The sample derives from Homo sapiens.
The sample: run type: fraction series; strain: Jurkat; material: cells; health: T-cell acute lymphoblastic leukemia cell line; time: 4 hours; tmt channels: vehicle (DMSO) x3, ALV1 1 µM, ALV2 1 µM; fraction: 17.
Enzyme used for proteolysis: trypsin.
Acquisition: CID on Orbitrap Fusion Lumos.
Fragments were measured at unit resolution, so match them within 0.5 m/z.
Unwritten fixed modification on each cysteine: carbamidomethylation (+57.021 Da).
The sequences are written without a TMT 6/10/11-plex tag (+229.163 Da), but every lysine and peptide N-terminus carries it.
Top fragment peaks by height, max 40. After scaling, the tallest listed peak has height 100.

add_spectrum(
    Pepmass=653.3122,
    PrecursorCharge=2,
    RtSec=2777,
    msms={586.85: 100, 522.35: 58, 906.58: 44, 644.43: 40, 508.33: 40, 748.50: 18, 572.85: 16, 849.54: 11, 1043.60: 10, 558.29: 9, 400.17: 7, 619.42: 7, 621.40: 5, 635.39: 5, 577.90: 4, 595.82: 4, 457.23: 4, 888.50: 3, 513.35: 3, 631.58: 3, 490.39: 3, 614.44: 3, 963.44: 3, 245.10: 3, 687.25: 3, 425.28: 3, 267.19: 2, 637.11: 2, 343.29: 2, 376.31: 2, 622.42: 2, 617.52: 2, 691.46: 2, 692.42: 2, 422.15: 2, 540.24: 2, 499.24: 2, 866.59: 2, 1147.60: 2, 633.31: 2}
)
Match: LFEETGHED
Assignment confidence: 99%
Modifications: only the fixed ones; Monoisotopic mass: 1304.6088 Da; Error: +0.8 ppm; Source protein: Prolyl endopeptidase-like (PREPL, Q4J6C6); Protein positions: 427-435; Precursor neutral mass: 1304.610 Da; Peptide ends: one end was not made by the enzyme; Residues the ladder does not order: none
Ion assignments: 245.10 (y2-H2O), 343.29 (b1), 400.17 (y3), 457.23 (y4), 490.39 (b2), 522.35 (b7²⁺), 540.24 (y5-H2O), 558.29 (y5), 586.85 (b8²⁺), 619.42 (b3), 644.43 (prec-H2O²⁺), 687.25 (y6), 748.50 (b4), 849.54 (b5), 888.50 (b6-H2O), 906.58 (b6), 963.44 (y8), 1043.60 (b7)